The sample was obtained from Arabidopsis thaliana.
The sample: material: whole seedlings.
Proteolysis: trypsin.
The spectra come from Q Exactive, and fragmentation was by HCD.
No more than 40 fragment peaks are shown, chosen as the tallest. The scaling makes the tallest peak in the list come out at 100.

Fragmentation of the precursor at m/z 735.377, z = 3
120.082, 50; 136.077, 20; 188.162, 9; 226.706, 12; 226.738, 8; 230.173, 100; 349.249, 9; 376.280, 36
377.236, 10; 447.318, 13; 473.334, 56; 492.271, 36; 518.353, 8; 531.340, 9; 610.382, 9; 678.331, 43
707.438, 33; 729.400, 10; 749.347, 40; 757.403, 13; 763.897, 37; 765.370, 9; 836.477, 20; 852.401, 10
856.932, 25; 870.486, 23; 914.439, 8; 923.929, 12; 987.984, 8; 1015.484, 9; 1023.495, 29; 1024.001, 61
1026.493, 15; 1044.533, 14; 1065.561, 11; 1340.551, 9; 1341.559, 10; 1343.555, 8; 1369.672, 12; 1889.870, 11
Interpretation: (tmt)-FDADSATYFLDSFPK(tmt) and a sodium ion in place of a proton (+21.982 Da), position not fixed by the fragments
Est. probability: 90%
Observed mass: 2203.109 Da
Ions assigned:
120.08,imm. F
136.08,imm. Y
230.17,tag ion
349.25,a1
376.28,y1
473.33,y2
492.27,b2
678.33,b4
707.44,y4
763.90,y11++
765.37,b5
856.93,y13++
914.44,y14++